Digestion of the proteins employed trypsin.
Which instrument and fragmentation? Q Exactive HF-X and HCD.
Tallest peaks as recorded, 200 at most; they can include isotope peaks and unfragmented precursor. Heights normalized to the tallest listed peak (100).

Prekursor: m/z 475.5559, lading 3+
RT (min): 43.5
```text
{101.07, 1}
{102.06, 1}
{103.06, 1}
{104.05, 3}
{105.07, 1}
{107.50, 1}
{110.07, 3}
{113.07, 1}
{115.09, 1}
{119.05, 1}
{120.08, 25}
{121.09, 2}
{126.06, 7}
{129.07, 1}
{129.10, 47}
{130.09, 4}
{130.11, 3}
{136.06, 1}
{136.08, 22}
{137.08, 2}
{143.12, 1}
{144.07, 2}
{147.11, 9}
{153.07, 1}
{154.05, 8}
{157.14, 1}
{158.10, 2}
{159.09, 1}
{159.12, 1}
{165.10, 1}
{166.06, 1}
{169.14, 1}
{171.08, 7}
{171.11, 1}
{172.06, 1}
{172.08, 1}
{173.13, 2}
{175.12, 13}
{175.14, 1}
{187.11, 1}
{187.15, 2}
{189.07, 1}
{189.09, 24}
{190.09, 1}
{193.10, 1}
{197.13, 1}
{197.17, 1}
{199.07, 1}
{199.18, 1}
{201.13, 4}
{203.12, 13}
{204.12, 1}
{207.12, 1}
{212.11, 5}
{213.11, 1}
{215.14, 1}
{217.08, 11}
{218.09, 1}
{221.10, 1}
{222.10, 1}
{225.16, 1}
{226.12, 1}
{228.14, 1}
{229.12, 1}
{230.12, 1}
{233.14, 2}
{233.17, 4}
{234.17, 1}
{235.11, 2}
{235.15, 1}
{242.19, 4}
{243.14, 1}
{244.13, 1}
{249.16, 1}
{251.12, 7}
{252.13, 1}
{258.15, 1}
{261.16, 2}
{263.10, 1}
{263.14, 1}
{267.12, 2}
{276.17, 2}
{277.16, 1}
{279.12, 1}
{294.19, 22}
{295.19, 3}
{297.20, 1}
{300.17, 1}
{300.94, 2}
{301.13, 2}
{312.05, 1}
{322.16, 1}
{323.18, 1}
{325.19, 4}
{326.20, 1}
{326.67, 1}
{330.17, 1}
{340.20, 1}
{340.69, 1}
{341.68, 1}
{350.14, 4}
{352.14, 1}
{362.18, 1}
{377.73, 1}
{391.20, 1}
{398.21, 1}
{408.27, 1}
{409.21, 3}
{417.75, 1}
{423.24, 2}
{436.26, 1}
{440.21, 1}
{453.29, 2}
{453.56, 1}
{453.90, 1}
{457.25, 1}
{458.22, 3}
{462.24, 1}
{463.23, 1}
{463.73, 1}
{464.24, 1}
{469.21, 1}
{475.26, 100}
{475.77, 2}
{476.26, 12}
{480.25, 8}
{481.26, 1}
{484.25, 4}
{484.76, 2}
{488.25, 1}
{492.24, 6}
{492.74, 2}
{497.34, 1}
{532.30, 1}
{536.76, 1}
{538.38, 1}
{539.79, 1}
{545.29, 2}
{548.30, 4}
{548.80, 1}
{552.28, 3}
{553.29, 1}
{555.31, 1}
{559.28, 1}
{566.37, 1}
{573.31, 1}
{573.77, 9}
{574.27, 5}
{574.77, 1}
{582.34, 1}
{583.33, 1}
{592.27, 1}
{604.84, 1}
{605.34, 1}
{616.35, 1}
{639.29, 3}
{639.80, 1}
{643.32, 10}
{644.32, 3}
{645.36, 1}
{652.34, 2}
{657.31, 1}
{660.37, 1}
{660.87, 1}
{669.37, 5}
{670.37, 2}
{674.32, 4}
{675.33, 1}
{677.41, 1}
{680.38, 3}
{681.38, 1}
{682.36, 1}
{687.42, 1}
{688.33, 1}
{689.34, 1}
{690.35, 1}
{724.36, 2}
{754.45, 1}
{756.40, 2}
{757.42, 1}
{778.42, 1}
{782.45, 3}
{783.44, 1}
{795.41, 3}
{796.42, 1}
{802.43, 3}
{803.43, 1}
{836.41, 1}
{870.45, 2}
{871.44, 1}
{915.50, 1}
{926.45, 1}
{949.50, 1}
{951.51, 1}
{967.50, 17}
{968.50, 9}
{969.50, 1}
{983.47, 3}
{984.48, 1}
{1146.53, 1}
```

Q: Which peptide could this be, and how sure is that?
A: FMYGMDKETFR
Reliability: very high

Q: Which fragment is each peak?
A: 102.06 imm(E) | 104.05 imm(M) | 120.08 imm(F) | 121.09 imm(F) isotope | 136.08 imm(Y) | 137.08 imm(Y) isotope | 158.10 y1-NH3 | 175.12 y1 | 203.12 y3-H2O++ | 251.12 a2 | 252.13 a2 isotope | 279.12 b2 | 340.69 y5++ | 352.14 internal MYG | 398.21 y6++ | 423.24 y3 | 463.73 y7++ | 464.24 y7++ isotope | 492.24 y8++ | 492.74 y8++ isotope | 552.28 y4 | 553.29 y4 isotope | 573.77 y9++ | 574.27 y9++ isotope | 639.29 y10++ | 639.80 y10++ isotope | 680.38 y5 | 681.38 y5 isotope | 795.41 y6 | 796.42 y6 isotope | 926.45 y7 | 983.47 y8 | 984.48 y8 isotope | 1146.53 y9
Likely interfering peptide: SEIKPNIYADFK/3 at m/z 475.59, with 147.11 y1 | 217.08 b2 | 294.19 y2 | 330.17 b3 | 409.21 y3 | 480.25 y4 | 643.32 y5 | 669.37 b6 | 756.40 y6 | 782.45 b7 | 870.45 y7 | 967.50 y8